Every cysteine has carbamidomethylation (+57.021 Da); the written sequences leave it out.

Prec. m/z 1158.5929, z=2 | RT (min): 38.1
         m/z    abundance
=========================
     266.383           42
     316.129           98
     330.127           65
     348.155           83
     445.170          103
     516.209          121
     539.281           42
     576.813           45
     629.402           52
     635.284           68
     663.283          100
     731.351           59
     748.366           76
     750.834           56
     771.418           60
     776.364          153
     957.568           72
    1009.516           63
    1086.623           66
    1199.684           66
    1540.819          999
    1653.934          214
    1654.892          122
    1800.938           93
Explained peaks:
y6: 629.402
y9: 957.568
y10: 1086.623
y11: 1199.684
y14: 1540.819
y15: 1653.934
b2: 316.129
b3: 445.170
b4: 516.209
b5: 663.283
b6: 776.364
a5: 635.284
a6: 748.366
EEA internal: 330.127
EAF internal: 348.155
Leading candidate: WEEAFLPDELETQVAALQVK
P(correct): 90%
Monoisotopic mass: 2315.1685 Da
Intensity explained: 80%
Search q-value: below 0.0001
Species: Myxococcus xanthus
Neutral mass: 2315.171 Da

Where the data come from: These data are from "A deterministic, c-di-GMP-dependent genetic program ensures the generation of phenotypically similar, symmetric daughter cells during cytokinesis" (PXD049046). Derived from Myxococcus xanthus. The sample: material: cells; treatment: biotin 100 µM and cephalexin 35 µg/ml; time: 4 h; medium: 1% CTT liquid medium; extract: streptavidin enrichment of biotinylated proteins, on-bead tryptic digest. Enzyme: trypsin. Mass spectrometer: Orbitrap Exploris 480. Fragmentation method: HCD.